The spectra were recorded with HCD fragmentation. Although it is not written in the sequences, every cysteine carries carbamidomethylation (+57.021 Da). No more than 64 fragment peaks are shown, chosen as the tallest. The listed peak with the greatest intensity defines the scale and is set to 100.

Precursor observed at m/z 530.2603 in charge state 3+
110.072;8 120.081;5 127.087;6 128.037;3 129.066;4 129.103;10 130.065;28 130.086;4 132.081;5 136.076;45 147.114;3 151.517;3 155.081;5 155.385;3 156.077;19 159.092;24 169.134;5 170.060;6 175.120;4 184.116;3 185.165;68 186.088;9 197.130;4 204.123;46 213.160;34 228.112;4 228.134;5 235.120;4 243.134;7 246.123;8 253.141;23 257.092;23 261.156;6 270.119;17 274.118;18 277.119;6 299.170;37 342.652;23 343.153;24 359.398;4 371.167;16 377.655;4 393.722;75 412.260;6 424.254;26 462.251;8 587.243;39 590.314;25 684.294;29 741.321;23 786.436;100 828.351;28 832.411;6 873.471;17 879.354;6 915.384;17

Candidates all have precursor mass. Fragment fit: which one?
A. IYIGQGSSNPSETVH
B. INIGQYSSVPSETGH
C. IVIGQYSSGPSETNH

C, IVIGQYSSGPSETNH. Matched b and y ions stand at 1 for A, 2 for B and 11 for C.

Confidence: 0.99
Matched peaks: 156.077 = y1, 270.119 = y2, 371.167 = y3, 186.088 = y3^2, 587.243 = y5, 684.294 = y6, 342.652 = y6^2, 741.321 = y7, 828.351 = y8, 915.384 = y9, 213.160 = b2, 185.165 = a2, 299.170 = internal-IGQ, 110.072 = imm H, 136.076 = imm Y